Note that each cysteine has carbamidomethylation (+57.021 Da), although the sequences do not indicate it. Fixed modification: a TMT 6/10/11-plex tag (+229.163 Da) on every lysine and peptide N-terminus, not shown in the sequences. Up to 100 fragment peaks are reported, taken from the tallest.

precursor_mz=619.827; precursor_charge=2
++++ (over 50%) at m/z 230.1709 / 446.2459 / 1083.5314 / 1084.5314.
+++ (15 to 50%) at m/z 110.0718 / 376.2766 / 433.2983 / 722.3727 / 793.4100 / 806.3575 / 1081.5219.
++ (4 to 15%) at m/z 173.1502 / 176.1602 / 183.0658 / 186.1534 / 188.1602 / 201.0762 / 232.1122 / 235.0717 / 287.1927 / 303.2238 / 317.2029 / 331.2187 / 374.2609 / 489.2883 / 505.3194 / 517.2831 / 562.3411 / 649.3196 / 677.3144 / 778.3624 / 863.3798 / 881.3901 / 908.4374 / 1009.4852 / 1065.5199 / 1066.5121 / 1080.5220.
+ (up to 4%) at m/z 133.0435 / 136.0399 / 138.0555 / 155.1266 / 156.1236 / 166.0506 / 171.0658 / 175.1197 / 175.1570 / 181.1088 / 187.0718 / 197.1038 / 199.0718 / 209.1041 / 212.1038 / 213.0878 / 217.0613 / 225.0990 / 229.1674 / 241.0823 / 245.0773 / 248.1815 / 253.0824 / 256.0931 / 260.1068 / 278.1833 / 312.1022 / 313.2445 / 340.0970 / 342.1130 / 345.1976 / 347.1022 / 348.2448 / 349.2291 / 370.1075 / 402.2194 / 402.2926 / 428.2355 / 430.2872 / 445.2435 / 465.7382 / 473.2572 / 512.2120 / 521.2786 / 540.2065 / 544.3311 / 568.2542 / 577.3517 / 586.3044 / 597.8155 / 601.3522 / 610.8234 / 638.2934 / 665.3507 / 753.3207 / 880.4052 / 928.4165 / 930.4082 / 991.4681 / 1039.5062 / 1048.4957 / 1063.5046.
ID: TN[Deamidated]ACEGK, 99%
Modified residues: deamidation on N2; Calculated monoisotopic mass: 1237.6378 Da; Share of listed intensity explained: 50%; Species: Mus musculus; Observed mass: 1237.639 Da; Order not shown by the fragments: none
Peaks accounted for:
- 376.2766: y1
- 433.2983: y2
- 562.3411: y3
- 722.3727: y4
- 793.4100: y5
- 908.4374: y6
- 331.2187: b1
- 446.2459: b2
- 517.2831: b3
- 677.3144: b4
- 806.3575: b5
- 863.3798: b6
- 544.3311: y3-H2O
- 428.2355: b2-H2O
- 303.2238: a1
- 489.2883: a3
- 649.3196: a4
- 778.3624: a5
- 610.8234: prec-H2O++
- 347.1022: int. N[Deamidated]AC
- 133.0435: immonium C(cam)
- 230.1709: tag ion

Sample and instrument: Source organism: Mus musculus.